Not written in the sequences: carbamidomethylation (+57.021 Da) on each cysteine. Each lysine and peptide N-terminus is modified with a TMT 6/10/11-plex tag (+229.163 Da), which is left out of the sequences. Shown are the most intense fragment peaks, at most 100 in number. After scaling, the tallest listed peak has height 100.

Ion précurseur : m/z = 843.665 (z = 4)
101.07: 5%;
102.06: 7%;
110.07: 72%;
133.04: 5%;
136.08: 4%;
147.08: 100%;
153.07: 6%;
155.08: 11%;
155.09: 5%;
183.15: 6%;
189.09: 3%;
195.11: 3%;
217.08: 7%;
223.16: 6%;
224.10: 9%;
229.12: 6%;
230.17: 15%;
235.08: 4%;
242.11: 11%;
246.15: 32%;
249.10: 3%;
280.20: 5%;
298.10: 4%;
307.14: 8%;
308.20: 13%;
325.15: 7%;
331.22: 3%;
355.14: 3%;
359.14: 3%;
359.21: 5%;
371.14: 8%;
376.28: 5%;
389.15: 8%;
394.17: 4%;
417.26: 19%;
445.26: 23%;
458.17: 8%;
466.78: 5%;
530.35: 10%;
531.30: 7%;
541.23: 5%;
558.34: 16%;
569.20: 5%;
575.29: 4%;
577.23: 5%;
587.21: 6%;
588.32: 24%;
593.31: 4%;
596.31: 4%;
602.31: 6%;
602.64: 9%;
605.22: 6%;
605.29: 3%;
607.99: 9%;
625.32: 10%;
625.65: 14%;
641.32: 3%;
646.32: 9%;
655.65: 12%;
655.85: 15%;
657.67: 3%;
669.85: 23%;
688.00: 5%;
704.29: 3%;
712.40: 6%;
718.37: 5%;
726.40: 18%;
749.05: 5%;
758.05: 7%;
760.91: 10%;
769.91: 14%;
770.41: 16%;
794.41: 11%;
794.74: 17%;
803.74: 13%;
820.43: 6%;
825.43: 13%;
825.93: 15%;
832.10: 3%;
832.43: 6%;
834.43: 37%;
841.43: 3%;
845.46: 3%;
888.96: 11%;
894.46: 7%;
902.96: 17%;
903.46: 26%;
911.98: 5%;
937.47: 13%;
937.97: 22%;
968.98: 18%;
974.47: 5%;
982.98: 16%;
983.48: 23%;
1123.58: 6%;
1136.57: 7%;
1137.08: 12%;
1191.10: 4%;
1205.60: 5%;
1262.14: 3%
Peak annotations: 147.08 [y1 +Q]; 246.15 [y2 +V]; 359.21 [b1 +E]; 575.29 [b3 +SE]; 466.78 [b4 2+ +K]; 531.30 [b5 2+ +E]; 588.32 [b6 2+ +N]; 669.85 [b7 2+ +Y]; 726.40 [b8 2+ +L]; 769.91 [b9 2+ +S]; 834.43 [b10 2+ +E]; 902.96 [b11 2+ +H]; 602.31 [b11 3+]; 982.98 [b12 2+ +C]; 655.65 [b12 3+]; 688.00 [b13 3+ +P]; 1136.57 [b15 2+ +PL]; 758.05 [b15 3+]; 803.74 [b16 3+ +H]; 841.43 [b17 3+ +I]; 229.12 [y2-NH3]; 760.91 [b9-H2O 2+]; 825.43 [b10-H2O 2+]; 974.47 [b12-NH3 2+]; 331.22 [a1]; 189.09 [SE-CO internal]; 195.11 [PP internal]; 217.08 [SE internal]; 298.10 [HC internal]; 308.20 [PPL internal]; 355.14 [CPP internal]; 389.15 [P(ox)GSM internal]; 445.26 [PPLH internal]; 558.34 [PPLHI internal]; 605.22 [P(ox)GSMSE internal]; 101.07 [immonium Q]; 102.06 [immonium E]; 110.07 [immonium H]; 133.04 [immonium C(cam)]; 136.08 [immonium Y]; 230.17 [intact tag]; 602.64 [b11 3+ iso1]; 770.41 [b9 2+ iso1]; 825.93 [b10-H2O 2+ iso1]; 903.46 [b11 2+ iso1]; 983.48 [b12 2+ iso1]; 1137.08 [b15 2+ iso1]
Rank 1: ESEKENYLSEHCPPLHIP(ox)GSMSEVQ
Est. probability: 60%
Competing matches: ESEKENYLSEHCPPLHIPGSM(ox)SEVQ (35%)
Localization is not certain.
Protein: Troponin I, fast skeletal muscle (Tnni2, P13412)
Protein's organism: Mus musculus
Precursor neutral mass: 3370.631 Da

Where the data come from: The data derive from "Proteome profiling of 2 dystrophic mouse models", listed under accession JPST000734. Source species: Mus musculus. Experimental condition: strain: C57BL/6 background; material: tibialis anterior muscle; health: mixed: healthy and Duchenne muscular dystrophy models; time: 80 weeks of age; multiplexed genotypes: wild type, mdx, mdx52 (3 mice each); fraction: IEF fraction 56. Peptides were generated by digestion with trypsin. Data were collected with HCD fragmentation on Q Exactive.